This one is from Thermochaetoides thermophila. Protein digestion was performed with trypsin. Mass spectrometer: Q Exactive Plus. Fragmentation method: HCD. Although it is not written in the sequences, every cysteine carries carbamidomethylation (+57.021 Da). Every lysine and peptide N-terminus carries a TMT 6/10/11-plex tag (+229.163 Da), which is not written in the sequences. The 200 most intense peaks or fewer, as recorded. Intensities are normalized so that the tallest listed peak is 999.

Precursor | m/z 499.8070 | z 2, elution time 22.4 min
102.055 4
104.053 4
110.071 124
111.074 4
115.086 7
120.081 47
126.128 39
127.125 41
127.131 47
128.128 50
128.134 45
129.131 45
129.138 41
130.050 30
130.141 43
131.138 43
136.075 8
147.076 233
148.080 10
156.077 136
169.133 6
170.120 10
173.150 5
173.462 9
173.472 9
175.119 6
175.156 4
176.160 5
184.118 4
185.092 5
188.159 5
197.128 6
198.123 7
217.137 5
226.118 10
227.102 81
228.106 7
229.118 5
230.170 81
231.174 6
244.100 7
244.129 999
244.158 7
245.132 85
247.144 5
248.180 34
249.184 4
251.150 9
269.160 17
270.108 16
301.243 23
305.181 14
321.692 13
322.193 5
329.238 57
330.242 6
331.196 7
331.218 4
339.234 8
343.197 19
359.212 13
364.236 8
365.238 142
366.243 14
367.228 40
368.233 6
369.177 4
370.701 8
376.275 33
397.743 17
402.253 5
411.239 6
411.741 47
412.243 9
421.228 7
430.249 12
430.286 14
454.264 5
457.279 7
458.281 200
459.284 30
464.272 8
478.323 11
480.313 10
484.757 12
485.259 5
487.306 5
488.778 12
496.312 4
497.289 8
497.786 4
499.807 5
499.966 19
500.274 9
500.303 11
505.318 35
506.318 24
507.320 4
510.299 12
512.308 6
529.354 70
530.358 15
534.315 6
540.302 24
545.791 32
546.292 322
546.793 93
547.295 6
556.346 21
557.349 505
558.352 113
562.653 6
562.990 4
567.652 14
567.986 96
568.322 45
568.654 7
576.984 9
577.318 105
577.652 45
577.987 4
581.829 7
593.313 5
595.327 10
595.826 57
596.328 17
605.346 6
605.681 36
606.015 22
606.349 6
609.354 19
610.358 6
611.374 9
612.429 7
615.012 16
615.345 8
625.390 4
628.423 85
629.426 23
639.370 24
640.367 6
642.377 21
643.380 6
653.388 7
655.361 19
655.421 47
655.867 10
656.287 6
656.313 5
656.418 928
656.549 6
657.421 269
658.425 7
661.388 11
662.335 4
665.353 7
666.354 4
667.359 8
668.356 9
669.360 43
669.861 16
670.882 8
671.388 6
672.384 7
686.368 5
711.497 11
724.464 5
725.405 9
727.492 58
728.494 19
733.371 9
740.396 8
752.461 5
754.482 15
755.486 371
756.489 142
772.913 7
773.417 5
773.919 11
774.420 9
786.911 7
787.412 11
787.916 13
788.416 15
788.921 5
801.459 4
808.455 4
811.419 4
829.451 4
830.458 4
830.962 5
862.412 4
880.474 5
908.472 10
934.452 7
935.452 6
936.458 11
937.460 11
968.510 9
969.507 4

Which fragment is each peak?
147.076: y1 +Q; 244.129: y2 +P; 343.197: y3 +V; 329.238: b1 +V; 458.281: b2 +E; 557.349: b3 +V; 656.418: b4 +V; 755.486: b5 +V; 226.118: y2-H2O; 227.102: y2-NH3; 301.243: a1; 430.286: a2; 529.354: a3; 628.423: a4; 727.492: a5; 499.807: precursor^2; 169.133: internal VP-CO; 197.128: internal VP; 229.118: internal EV; 102.055: Imm-E; 230.170: intact tag; 126.128: reporter ion; 127.125: reporter ion; 127.131: reporter ion; 128.128: reporter ion; 128.134: reporter ion; 129.131: reporter ion; 129.138: reporter ion; 130.141: reporter ion; 131.138: reporter ion; 148.080: y1+i; 228.106: y2-NH3+i; 231.174: intact tag+i; 245.132: y2+i; 330.242: b1+i; 459.284: b2+i; 530.358: a3+i; 558.352: b3+i; 629.426: a4+i; 657.421: b4+i; 658.425: b4+2i; 728.494: a5+i; 756.489: b5+i

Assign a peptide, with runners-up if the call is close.
VEVVVPQ
Confidence: 98%